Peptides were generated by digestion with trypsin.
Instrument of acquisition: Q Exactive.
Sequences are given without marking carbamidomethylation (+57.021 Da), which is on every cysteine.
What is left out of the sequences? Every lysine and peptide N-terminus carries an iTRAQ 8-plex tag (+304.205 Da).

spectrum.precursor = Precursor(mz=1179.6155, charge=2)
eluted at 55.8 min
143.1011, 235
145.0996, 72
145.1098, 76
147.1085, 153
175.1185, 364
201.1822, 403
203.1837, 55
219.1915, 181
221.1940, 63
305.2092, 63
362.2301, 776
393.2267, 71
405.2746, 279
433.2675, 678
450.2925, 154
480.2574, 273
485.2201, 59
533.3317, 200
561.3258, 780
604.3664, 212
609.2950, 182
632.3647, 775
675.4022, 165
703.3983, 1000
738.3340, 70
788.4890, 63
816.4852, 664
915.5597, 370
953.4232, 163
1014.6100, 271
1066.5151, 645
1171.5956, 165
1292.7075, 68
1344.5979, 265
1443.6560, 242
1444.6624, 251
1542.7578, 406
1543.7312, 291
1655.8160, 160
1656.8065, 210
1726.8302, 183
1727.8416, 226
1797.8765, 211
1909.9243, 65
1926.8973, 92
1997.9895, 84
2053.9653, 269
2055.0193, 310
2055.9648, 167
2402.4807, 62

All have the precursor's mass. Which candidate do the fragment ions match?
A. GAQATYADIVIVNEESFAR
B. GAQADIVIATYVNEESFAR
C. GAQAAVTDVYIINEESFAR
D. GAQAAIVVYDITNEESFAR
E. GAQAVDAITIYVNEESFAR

D = GAQAAIVVYDITNEESFAR.

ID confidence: 99%
Assignments: 175.1185 (y1) | 393.2267 (y3) | 480.2574 (y4) | 609.2950 (y5) | 738.3340 (y6) | 953.4232 (y8) | 1066.5151 (y9) | 1344.5979 (y11) | 1443.6560 (y12) | 1542.7578 (y13) | 1655.8160 (y14) | 1726.8302 (y15) | 1797.8765 (y16) | 362.2301 (b1) | 433.2675 (b2) | 561.3258 (b3) | 632.3647 (b4) | 703.3983 (b5) | 816.4852 (b6) | 915.5597 (b7) | 1014.6100 (b8) | 1292.7075 (b10) | 405.2746 (a2) | 533.3317 (a3) | 604.3664 (a4) | 675.4022 (a5) | 788.4890 (a6) | 305.2092 (whole tag) | 1444.6624 (y12 M+1) | 1656.8065 (y14 M+1) | 1727.8416 (y15 M+1)